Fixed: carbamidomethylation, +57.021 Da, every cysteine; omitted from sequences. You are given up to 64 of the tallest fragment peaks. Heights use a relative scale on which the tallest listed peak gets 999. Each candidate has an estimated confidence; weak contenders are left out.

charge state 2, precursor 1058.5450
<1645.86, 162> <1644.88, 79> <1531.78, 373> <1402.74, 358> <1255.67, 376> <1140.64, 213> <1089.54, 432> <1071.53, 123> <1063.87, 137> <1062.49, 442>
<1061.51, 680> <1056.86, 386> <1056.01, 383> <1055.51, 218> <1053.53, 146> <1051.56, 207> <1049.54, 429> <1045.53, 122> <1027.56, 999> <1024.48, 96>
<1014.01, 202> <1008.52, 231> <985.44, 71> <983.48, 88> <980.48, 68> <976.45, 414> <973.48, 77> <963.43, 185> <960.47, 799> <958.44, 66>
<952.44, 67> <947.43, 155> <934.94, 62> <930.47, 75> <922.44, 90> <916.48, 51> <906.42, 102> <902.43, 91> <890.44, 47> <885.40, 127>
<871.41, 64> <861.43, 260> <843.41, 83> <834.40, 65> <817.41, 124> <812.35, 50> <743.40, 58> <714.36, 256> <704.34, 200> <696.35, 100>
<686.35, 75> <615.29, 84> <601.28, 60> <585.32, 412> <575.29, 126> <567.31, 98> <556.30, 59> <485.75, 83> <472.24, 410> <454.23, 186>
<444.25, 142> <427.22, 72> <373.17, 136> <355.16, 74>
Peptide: VGDTVIEFDLPLLEEK[+100.0160]AK, 0.90
Modifications: succinylation on K16; Chemical formula: C96H154N20O33; Calculated mass: 2115.0987 Da; Mass error: -11.0 ppm; Explained intensity: 50%; Cleavages seen: 10 of 17; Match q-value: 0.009; Precursor neutral mass: 2115.075 Da
Peaks accounted for: 575.29 y4 | 704.34 y5 | 817.41 y6 | 1027.56 y8 | 1140.64 y9 | 1255.67 y10 | 1402.74 y11 | 1531.78 y12 | 1644.88 y13 | 373.17 b4 | 472.24 b5 | 585.32 b6 | 714.36 b7 | 861.43 b8 | 976.45 b9 | 1089.54 b10 | 355.16 b4-H2O | 454.23 b5-H2O | 567.31 b6-H2O | 696.35 b7-H2O | 843.41 b8-H2O | 958.44 b9-H2O | 1071.53 b10-H2O | 1049.54 prec-H2O++

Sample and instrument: The sample was digested using trypsin.